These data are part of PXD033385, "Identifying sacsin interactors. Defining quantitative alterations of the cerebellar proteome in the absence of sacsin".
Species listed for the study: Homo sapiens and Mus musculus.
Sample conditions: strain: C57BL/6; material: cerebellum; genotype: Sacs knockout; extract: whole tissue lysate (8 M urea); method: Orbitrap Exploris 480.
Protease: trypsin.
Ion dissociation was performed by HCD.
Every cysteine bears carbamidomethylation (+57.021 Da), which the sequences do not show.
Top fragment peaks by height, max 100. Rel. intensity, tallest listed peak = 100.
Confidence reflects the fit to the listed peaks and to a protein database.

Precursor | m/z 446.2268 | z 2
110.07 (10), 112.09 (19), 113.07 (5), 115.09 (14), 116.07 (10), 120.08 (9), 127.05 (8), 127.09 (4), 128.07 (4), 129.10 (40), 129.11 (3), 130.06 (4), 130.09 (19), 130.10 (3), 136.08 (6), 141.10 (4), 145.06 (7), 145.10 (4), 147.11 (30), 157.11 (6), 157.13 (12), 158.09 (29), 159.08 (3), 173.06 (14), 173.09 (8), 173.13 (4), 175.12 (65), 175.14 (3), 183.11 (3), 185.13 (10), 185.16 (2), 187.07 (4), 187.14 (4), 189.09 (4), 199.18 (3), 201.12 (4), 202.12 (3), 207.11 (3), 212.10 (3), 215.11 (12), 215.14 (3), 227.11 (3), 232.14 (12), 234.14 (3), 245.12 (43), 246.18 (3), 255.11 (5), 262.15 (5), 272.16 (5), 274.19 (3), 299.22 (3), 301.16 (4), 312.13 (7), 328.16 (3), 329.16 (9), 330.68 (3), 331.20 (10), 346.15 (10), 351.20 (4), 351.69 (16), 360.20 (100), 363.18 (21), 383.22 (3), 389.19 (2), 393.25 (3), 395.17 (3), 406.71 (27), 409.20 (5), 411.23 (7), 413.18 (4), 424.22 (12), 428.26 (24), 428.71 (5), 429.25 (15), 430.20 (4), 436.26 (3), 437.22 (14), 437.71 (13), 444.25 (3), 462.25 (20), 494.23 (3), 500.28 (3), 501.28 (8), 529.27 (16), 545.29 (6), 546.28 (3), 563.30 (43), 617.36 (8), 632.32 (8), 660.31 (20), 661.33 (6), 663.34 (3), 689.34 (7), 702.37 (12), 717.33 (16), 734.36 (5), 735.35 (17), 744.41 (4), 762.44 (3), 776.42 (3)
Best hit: GDRTVMGR (confidence 99%)
Molecular formula: C34H62N14O12S
Calculated monoisotopic mass: 890.4392 Da
Precursor mass error: -0.2 ppm
Intensity explained: 53%
Cleavages seen: 6 of 7
Observed mass: 890.439 Da
Peptide ends: one end was not made by the enzyme
Peak identities:
112.09  imm(R-NH3)
129.11  imm(R)
145.06  a2+
157.11  y1-H2O+
158.09  y1-NH3+
173.06  b2+
173.13  int TV-CO
175.12  y1+
183.11  int TV-H2O
201.12  int TV
215.11  y2-NH3+
232.14  y2+
301.16  a3+
312.13  b3-NH3+
329.16  b3+
346.15  y3-NH3+
351.20  y6-H2O++
351.69  y6-NH3++
360.20  y6++
363.18  y3+
409.20  y7-NH3++
413.18  b4-NH3+
430.20  b4+
437.22  precursor-H2O++
437.71  precursor-NH3++
462.25  y4+
501.28  a5+
529.27  b5+
545.29  y5-H2O+
563.30  y5+
632.32  a6+
660.31  b6+
689.34  a7+
702.37  y6-NH3+
717.33  b7+